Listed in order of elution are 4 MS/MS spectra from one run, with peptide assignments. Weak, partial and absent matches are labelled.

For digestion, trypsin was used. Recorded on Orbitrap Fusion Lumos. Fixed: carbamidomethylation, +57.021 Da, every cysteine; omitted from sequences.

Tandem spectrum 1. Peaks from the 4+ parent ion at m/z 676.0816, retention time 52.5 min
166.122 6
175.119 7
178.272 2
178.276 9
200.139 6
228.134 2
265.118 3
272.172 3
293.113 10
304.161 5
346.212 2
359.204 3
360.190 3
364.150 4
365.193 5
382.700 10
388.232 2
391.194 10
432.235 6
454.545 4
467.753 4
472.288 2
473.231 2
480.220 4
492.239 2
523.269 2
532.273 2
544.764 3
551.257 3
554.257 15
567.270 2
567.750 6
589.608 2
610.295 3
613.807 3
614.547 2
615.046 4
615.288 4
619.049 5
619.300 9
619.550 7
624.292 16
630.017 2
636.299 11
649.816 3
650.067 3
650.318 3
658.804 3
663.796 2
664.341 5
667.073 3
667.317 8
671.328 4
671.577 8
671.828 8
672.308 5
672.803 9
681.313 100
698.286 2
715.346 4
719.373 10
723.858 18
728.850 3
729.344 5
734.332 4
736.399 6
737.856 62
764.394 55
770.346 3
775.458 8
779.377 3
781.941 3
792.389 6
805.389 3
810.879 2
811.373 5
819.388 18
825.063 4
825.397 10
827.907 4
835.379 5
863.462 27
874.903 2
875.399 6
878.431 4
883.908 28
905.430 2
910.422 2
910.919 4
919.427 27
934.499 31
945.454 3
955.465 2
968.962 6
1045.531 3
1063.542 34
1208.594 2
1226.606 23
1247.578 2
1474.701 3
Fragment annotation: no ion series assigned
Possible sequences: unidentified

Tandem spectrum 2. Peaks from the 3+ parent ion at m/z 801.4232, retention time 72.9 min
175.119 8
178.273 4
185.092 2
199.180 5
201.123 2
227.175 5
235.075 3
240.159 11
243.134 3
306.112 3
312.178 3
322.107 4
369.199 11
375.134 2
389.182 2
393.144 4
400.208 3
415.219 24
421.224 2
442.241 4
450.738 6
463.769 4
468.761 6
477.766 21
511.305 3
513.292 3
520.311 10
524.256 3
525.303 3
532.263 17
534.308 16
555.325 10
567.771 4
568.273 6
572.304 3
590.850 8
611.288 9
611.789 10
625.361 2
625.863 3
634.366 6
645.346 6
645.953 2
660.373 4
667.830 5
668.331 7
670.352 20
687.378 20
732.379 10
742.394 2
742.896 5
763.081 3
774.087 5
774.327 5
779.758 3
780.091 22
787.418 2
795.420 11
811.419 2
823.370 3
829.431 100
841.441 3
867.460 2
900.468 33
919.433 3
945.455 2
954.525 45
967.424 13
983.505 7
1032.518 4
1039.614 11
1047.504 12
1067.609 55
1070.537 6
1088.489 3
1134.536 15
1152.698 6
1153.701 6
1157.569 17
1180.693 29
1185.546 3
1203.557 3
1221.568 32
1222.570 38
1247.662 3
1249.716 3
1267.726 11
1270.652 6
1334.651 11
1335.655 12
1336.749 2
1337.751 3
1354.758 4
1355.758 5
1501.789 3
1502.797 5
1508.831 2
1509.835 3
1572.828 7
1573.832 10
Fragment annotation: no ion series assigned
Possible sequences: not identified

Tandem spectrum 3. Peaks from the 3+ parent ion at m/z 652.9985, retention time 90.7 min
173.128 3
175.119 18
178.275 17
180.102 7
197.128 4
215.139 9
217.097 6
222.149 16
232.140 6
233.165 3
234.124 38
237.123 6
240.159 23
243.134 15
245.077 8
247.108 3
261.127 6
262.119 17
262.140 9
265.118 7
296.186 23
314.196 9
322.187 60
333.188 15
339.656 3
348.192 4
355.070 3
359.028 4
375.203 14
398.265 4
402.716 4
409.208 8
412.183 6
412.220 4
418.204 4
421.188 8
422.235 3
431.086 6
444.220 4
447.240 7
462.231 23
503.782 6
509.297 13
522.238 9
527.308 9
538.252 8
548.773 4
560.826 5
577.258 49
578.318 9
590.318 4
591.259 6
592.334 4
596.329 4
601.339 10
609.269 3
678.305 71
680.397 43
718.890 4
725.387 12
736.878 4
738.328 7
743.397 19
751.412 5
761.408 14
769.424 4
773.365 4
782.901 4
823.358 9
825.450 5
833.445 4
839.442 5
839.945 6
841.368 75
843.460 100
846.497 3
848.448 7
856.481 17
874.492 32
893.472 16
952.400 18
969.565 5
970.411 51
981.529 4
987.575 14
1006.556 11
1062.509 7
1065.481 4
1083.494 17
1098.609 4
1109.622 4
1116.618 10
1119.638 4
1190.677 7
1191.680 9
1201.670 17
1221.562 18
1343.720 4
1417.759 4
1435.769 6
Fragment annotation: no ion series assigned
Possible sequences: unknown

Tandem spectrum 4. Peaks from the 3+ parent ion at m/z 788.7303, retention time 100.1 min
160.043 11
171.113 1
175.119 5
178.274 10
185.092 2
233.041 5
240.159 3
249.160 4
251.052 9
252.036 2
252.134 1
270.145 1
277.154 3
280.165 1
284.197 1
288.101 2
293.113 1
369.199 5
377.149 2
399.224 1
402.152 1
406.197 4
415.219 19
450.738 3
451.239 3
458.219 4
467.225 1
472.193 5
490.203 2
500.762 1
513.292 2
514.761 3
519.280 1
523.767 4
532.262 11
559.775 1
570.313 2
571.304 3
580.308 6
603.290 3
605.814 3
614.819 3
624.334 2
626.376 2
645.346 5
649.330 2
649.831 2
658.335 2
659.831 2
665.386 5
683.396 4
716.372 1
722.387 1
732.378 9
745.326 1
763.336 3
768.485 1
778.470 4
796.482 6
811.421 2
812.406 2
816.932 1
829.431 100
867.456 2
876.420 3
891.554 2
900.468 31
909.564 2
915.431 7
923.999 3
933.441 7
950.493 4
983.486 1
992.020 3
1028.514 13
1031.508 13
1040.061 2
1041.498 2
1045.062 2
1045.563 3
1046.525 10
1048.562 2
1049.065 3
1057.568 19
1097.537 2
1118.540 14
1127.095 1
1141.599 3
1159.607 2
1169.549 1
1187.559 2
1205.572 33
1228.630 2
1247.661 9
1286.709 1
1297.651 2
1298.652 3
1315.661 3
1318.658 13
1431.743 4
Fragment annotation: no ion series assigned
Possible sequences: no peptide assigned